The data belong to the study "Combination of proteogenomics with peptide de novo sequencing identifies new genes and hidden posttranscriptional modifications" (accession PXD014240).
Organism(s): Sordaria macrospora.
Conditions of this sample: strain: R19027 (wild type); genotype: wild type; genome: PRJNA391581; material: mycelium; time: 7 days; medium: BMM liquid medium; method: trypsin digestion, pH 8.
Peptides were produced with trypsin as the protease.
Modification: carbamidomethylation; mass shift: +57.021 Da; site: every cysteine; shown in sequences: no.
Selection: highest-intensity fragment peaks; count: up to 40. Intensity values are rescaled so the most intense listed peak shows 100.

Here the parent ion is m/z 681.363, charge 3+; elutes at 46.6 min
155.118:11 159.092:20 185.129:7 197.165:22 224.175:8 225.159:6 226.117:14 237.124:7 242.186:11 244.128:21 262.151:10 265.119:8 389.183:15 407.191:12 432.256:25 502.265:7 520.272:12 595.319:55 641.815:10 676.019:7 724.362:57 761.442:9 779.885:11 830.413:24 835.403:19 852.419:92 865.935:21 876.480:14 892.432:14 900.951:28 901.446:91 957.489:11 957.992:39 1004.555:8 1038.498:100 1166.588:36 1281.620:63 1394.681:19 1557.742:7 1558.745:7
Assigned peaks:
262.151 → y2
432.256 → y4
595.319 → y5
724.362 → y6
852.419 → y7
1038.498 → y8
1166.588 → y9
1281.620 → y10
900.951 → y15^2+
957.489 → y16^2+
242.186 → b2
876.480 → b8
892.432 → y15-17^2+
224.175 → b2-18
225.159 → b2-17
185.129 → int(IA)
237.124 → int(TY-28)
244.128 → int(DK)
265.119 → int(TY)
407.191 → int(AATY)
520.272 → int(YIDK)
159.092 → imm(W)
Plausible peptides: {"KIAATYIDKWQEYGISR": "firm, 99%"}
PTMs: none
Matched intensity: 64%
Cleavages seen: 10 of 16
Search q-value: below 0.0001
Protein: Glutaminase A (SMACR_02525, A0A8S8ZQD4)
Position in protein: 609-625
Organism: Sordaria macrospora
Neutral mass: 2041.067 Da
Residues whose order the peaks leave open: A3-I7, G14-I15, S16-R17